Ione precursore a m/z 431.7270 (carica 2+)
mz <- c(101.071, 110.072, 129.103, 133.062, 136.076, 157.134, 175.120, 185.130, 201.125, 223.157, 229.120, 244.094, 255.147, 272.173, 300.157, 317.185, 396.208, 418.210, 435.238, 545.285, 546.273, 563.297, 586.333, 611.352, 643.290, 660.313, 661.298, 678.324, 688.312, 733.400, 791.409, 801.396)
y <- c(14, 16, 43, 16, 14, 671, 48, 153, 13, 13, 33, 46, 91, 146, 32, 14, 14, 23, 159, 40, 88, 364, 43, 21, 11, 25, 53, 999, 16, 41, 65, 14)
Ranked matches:
- ALDQYPR (prob. 0.99)
Theoretical neutral mass: 861.4345 Da
Error: +5.8 ppm
Backbone bonds with an ion: 6 of 6
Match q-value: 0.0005
Source protein: HD family phosphohydrolase (C3Y92_00340, A0A4P6HF39)
Neutral mass: 861.439 Da
Marked peaks: 175.12 y1, 272.17 y2, 435.24 y3, 563.30 y4, 678.32 y5, 791.41 y6, 396.21 y6++, 185.13 b2, 300.16 b3, 255.15 y2-NH3, 418.21 y3-NH3, 545.29 y4-H2O, 546.27 y4-NH3, 660.31 y5-H2O, 661.30 y5-NH3, 157.13 a2, 201.13 int LD-CO, 229.12 int LD, 244.09 int DQ, 101.07 imm Q, 136.08 imm Y

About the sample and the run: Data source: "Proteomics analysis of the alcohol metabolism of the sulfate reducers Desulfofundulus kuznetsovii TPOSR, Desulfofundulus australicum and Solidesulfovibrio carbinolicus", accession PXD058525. The sample: material: cells; genotype: wild type; treatment: electron donor: ethanol; dose: 20 mM; medium: sulfate basal medium with cobalt and vitamin B12; time: mid-exponential phase. For digestion, trypsin was used. Note that the data were acquired on Orbitrap Exploris 480 with HCD fragmentation.